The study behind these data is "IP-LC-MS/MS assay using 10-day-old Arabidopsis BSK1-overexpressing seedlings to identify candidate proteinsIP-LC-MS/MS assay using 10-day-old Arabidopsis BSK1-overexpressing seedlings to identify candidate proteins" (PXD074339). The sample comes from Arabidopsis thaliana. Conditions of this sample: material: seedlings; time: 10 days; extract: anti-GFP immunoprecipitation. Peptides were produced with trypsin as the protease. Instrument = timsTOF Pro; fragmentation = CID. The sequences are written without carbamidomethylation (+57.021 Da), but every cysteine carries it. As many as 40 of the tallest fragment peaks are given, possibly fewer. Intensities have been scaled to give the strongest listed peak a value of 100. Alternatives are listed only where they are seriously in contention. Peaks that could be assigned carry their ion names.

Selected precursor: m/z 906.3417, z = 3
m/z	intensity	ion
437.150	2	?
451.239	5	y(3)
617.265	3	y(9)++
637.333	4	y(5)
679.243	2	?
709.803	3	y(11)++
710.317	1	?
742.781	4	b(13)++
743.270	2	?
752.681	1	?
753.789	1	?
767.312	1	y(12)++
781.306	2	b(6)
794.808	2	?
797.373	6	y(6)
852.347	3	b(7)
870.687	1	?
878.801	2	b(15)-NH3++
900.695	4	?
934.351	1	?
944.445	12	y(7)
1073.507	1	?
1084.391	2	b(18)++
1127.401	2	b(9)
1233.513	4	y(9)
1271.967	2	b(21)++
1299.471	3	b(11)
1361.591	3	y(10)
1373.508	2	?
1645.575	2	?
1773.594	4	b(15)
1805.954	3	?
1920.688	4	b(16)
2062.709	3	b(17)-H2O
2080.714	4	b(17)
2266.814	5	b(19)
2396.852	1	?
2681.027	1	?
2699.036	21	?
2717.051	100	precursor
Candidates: {"FSRDCDACDGDGQCEFCSVEFR": "very strong"}
Molecular formula: C108H157N33O42S4
Monoisotopic mass: 2716.0047 Da
Mass error: -0.5 ppm
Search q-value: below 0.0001
Neutral mass: 2716.003 Da
Residues whose order the peaks leave open: F1-D6, C8-D9, C14-E15, E20-F21